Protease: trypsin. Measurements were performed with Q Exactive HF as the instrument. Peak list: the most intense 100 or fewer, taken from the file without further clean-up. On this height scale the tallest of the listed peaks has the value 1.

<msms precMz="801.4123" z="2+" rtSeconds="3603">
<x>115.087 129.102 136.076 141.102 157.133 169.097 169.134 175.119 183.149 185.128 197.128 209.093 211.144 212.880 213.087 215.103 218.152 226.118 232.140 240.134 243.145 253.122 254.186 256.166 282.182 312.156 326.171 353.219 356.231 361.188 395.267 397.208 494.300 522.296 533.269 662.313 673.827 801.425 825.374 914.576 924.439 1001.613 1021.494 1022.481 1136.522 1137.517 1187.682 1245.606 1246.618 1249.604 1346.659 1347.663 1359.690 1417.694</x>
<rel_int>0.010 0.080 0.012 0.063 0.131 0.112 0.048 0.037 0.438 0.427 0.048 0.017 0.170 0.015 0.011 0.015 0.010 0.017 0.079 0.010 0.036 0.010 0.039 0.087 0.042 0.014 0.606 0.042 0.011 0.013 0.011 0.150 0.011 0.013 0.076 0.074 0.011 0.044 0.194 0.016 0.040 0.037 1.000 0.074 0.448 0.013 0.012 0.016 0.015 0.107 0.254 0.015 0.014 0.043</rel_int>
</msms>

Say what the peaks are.
175.119 -> y1, 232.140 -> y2, 533.269 -> y5, 662.313 -> y6, 825.374 -> y7, 924.439 -> y8, 1021.494 -> y9, 1136.522 -> y10, 1249.604 -> y11, 1346.659 -> y12, 673.827 -> y12^2, 1417.694 -> y13, 185.128 -> b2, 256.166 -> b3, 353.219 -> b4, 157.133 -> a2, 141.102 -> int AP-CO, 169.097 -> int AP, 169.134 -> int PV-CO, 183.149 -> int PI-CO, 197.128 -> int PV, 211.144 -> int PI, 213.087 -> int DP, 240.134 -> int AAP, 282.182 -> int API, 312.156 -> int DPV, 326.171 -> int PID, 397.208 -> int APID, 522.296 -> int PIDPV, 136.076 -> imm(Y), 1137.517 -> y10 M+1, 1347.663 -> y12 M+1

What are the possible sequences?
IAAPIDPVYETAEGR, 0.99

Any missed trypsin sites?
No missed cleavages.

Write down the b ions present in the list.
b2, b3 and b4.

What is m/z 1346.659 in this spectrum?
It is y12 at m/z 1346.659: the last 12 residues (PIDPVYETAEGR), charge 1+.